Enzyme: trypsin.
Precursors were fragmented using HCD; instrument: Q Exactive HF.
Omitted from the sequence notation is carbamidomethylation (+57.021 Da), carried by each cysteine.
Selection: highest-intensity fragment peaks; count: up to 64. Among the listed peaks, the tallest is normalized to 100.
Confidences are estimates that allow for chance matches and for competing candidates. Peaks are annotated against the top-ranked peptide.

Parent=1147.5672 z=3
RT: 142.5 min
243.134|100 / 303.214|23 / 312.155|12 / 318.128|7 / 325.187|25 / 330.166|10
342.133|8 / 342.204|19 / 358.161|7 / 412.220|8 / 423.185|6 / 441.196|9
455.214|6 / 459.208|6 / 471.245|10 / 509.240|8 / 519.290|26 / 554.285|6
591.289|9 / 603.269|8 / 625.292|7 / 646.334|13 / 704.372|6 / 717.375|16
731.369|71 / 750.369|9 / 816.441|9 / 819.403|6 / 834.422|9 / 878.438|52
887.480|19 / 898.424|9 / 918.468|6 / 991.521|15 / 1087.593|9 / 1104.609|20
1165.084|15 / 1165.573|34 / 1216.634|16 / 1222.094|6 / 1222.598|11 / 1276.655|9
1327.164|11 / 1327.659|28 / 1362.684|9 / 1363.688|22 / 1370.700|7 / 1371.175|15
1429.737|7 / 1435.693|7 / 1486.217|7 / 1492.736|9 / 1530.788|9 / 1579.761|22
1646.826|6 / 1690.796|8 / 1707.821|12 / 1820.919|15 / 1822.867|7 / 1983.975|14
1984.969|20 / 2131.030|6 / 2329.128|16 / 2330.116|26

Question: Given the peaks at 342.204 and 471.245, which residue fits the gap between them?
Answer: Spacing 129.041 -> glutamate (E), residue mass 129.043.

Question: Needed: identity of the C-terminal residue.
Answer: That is lysine (K).

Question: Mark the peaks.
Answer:
ion	m/z
y2 +RK	303.214
y4 +TD	519.290
y6 +PD	731.369
y7 +F	878.438
y8 +I	991.521
y9 +L	1104.609
y11 +GD	1276.655
y12 +S	1363.688
y13 +E	1492.736
y14 +S	1579.761
y15 +Q	1707.821
y16 +L	1820.919
y17 +Y	1983.975
y18 +F	2131.030
y20 +PT	2329.128
y20++	1165.084
y21++ +N	1222.094
y23++ +PL	1327.164
b2 +IE	243.134
b3 +V	342.204
b4 +E	471.245
y15-NH3	1690.796
b5-H2O	554.285
internal VET-H2O	312.155
internal TES	318.128
internal PLN	325.187
internal VET	330.166
internal EVE	358.161
internal SPLN	412.220
internal EVET	459.208
internal PTFY	509.240
y21++ isotope	1222.598
y23++ isotope	1327.659
y17 isotope	1984.969
y20 isotope	2330.116

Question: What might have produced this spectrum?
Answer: IEVETESPLNPTFYLQSESGDLIFPDTDRK
Est. probability: 99%

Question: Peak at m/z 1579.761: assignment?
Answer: It is y14 at m/z 1579.761: the last 14 residues (SESGDLIFPDTDRK), charge 1+.

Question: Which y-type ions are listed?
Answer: y2, y4, y6, y7, y8, y9, y11, y12, y13, y14, y15, y16, y17, y18, y20, y21 and y23.

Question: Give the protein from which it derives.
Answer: C-type LECtin (hrg-11.2, Q19853, Caenorhabditis elegans), residues 143 to 172.

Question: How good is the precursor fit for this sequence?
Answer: The error is +3.7 ppm, given a calculated m/z of 1147.5630.